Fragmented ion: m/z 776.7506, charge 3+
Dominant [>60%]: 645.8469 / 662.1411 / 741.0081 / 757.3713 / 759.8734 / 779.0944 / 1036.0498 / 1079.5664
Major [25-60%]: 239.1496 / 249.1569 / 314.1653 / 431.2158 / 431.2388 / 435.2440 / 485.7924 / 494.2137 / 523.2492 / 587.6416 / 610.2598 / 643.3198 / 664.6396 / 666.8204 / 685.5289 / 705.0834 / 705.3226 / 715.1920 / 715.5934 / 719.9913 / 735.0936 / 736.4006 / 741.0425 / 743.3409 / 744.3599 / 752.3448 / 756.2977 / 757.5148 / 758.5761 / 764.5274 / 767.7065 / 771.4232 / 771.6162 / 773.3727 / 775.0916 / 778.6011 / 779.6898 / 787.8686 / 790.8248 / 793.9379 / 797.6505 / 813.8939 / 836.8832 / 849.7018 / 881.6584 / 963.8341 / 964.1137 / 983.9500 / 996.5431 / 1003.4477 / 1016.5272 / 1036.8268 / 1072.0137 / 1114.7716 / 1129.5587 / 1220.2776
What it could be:
  AVSNEIVRFPTEKLTPDQQR (probable)
Molecular formula: C101H166N30O33
Mass error: +2.8 ppm
Intensity explained: 11%
Bonds covered: 7 of 19
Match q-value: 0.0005
Source protein: Myeloperoxidase (MPO, A6QPT4)
Residues: 203-222
Organism: Bos taurus
Residues whose order the peaks leave open: A1-V2, N4-R8, F9-K13, P16-D17, Q18-R20
Fragment matches: 431.2388 (y3), 435.2440 (b8²⁺), 643.3198 (y5), 736.4006 (b13²⁺), 744.3599 (y6), 1036.0498 (y17²⁺), 1079.5664 (y18²⁺)

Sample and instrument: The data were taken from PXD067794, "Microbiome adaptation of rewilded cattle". Sample source (organism): Bos taurus. Proteins were digested with trypsin. Mass spectrometer used: timsTOF Pro.